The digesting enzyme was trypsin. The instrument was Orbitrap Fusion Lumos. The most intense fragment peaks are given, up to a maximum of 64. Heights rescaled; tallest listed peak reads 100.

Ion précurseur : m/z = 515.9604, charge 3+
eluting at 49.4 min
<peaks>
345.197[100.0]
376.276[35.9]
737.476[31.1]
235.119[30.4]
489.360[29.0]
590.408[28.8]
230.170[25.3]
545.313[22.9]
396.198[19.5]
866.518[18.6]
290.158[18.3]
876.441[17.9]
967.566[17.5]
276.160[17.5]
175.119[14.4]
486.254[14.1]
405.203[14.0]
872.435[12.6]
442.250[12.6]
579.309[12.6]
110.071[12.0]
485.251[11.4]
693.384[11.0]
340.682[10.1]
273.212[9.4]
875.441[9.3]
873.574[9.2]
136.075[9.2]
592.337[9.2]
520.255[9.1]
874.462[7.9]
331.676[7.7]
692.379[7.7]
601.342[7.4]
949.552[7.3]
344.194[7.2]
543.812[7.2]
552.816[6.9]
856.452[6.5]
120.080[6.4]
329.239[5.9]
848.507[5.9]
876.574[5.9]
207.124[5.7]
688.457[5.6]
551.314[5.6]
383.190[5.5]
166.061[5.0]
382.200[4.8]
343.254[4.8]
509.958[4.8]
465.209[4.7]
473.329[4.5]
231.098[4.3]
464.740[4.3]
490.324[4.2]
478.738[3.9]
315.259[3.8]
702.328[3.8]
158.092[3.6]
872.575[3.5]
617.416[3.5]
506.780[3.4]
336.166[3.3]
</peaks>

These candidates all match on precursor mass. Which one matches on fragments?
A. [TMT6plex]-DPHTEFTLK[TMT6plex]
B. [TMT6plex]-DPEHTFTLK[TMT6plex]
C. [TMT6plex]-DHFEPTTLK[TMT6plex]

Which one? A, [TMT6plex]-DPHTEFTLK[TMT6plex]. The number of matched b and y ions is 15 for A, 10 for B and 6 for C.

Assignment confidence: confident
Annotated peaks: {"110.07": "H immonium", "120.08": "F immonium", "207.12": "int(PH-CO)", "230.17": "tag ion", "231.10": "int(TE)", "235.12": "int(PH)", "290.16": "b3^2", "331.68": "b4-H2O^2", "336.17": "int(PHT)", "340.68": "b4^2", "345.20": "b1", "376.28": "y1", "396.20": "b5-H2O^2", "405.20": "b5^2", "442.25": "b2", "465.21": "int(PHTE)", "478.74": "b6^2", "489.36": "y2", "509.96": "parent-H2O^3", "520.26": "b7-H2O^2", "543.81": "y7-H2O^2", "551.31": "a3", "552.82": "y7^2", "579.31": "b3", "590.41": "y3", "592.34": "y8-H2O^2", "601.34": "y8^2", "737.48": "y4", "848.51": "y5-H2O", "866.52": "y5", "949.55": "y6-H2O", "967.57": "y6"}